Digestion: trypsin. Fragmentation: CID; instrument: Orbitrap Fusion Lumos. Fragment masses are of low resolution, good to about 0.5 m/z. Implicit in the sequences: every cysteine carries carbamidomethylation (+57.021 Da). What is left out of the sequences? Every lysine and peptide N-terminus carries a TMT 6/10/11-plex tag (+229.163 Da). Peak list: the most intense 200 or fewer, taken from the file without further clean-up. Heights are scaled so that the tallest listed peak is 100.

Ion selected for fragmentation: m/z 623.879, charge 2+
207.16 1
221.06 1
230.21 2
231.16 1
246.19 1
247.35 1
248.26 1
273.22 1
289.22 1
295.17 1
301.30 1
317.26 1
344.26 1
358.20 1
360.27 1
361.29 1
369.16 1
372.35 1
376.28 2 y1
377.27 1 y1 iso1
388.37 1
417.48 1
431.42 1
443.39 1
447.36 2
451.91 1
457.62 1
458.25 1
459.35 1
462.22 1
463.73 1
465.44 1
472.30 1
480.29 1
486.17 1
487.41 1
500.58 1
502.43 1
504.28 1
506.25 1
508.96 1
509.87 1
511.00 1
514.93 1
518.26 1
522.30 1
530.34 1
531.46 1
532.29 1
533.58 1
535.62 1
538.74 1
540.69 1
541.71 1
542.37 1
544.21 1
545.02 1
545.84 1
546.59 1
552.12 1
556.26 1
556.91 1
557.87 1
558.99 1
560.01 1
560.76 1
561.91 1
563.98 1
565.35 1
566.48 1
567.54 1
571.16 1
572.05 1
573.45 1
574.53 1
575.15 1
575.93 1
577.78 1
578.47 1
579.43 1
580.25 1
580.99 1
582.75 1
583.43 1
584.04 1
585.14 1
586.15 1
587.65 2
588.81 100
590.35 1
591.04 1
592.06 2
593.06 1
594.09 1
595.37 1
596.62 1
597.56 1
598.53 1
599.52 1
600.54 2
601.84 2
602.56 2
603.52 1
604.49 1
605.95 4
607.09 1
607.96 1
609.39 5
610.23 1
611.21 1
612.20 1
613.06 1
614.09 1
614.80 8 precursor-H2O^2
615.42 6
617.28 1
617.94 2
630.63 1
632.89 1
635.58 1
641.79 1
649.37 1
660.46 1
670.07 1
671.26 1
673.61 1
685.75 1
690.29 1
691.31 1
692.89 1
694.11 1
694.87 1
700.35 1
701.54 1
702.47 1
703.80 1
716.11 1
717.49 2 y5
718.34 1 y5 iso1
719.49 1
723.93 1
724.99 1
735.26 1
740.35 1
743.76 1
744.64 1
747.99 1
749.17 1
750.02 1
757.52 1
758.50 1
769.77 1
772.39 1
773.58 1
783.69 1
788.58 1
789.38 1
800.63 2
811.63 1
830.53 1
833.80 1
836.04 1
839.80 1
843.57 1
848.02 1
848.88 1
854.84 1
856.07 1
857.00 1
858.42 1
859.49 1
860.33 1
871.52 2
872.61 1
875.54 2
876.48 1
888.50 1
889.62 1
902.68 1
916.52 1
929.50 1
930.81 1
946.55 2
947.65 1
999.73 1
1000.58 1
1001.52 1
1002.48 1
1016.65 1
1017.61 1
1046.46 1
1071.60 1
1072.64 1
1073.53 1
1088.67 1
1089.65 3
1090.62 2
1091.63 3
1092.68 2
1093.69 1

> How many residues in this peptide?
The peptide is 9 residues long.

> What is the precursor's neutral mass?
1245.743 Da [(m/z − 1.00728) × 2].

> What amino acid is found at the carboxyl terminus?
Lysine [K].

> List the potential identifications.
AASAGNVAK
Confidence: 99%

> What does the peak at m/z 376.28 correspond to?
That's y1 at m/z 376.28, in other words the last residue (K), charge 1+.

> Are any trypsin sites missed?
None.